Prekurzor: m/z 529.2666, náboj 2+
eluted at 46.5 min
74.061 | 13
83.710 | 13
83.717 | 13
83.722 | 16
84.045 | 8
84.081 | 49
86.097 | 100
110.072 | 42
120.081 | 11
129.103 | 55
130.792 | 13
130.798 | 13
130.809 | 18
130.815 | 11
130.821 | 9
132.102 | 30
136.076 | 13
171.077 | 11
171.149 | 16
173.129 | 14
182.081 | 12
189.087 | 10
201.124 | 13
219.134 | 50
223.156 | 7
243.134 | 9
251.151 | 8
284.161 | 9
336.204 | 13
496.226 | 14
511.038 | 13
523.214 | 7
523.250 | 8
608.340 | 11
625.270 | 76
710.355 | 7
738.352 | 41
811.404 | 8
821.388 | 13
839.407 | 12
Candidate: RHSDELTSL [firm]
Modifications: none
Calculated mass: 1056.5200 Da
Precursor mass error: -1.3 ppm
Share of listed intensity explained: 56%
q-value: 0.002
Protein match: DNA repair protein RAD50 (RAD50, Q92878)
Position in protein: 558-566
Precursor neutral mass: 1056.519 Da
Order not fixed by the main ion series: R1-D4
Assignments: 74.06 immonium T | 84.05 immonium E-H2O | 86.10 immonium L/I | 110.07 immonium H | 132.10 y1 | 171.08 TS-H2O internal | 189.09 TS internal | 201.12 y2-H2O | 219.13 y2 | 243.13 EL internal | 496.23 b4 | 625.27 b5 | 710.36 a6 | 738.35 b6 | 811.40 a7 | 821.39 b7-H2O | 839.41 b7

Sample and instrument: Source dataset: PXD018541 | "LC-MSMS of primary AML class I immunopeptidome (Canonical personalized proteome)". organism=Homo sapiens. Experimental condition: material: leukemic blasts; clinical group: acute myeloid leukemia; extract: MHC class I peptides. No protease was used to prepare these peptides. Which instrument? Q Exactive HF.